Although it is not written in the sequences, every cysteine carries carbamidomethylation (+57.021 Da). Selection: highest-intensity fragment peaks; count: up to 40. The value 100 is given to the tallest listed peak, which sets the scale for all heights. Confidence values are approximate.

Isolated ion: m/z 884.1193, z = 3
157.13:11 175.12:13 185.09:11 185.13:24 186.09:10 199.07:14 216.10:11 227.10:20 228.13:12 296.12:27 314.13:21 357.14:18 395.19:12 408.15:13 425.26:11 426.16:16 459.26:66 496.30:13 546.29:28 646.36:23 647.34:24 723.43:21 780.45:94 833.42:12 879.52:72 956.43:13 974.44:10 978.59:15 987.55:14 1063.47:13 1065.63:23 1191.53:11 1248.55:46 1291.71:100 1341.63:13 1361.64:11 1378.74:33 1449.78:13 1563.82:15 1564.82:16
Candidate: QSGTSESPSILNASPESVVGGGLAHLR [0.99]
Chemical formula: C111H184N34O41
Precursor mass error: +0.1 ppm
Explained intensity: 67%
Bond coverage: 14 of 26
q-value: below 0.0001
Source protein: Dihydroxy-acid dehydratase, putative (SPO2410, Q5LQS8)
Position in protein: 491-517
Stretches of unproven order: Q1-S2, G3-S7, P8-I10, P15-S17, G21-L23, H25-L26
Annotated peaks: 175.12 -> y1 | 185.09 -> int. SP | 186.09 -> int. NA | 199.07 -> b2-NH3 | 216.10 -> b2 | 227.10 -> int. PE | 228.13 -> int. LN | 296.12 -> int. ESP-H2O | 314.13 -> int. ESP | 357.14 -> b4-NH3 | 425.26 -> y3 | 496.30 -> y4 | 646.36 -> y13++ | 723.43 -> y7 | 780.45 -> y8 | 879.52 -> y9 | 956.43 -> b10-H2O | 974.44 -> b10 | 978.59 -> y10 | 987.55 -> y20++ | 1291.71 -> y13 | 1341.63 -> b14-H2O | 1378.74 -> y14 | 1449.78 -> y15 | 1563.82 -> y16 | 1564.82 -> y16 13C
Probable second peptide in the scan: IAVSLAEGTQMNAIGGADDWTSPGGTK (3+, m/z 883.09): 185.13 -> b2 | 459.26 -> y5 | 546.29 -> y6 | 647.34 -> y7 | 833.42 -> y8 | 1063.47 -> y10 | 1191.53 -> y12 | 1248.55 -> y13 | 1361.64 -> y14

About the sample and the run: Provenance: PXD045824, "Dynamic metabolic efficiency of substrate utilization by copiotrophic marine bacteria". Organisms in this study: Alteromonas macleodii and Ruegeria pomeroyi DSS-3. For digestion, trypsin was used. MS instrument: Orbitrap Fusion.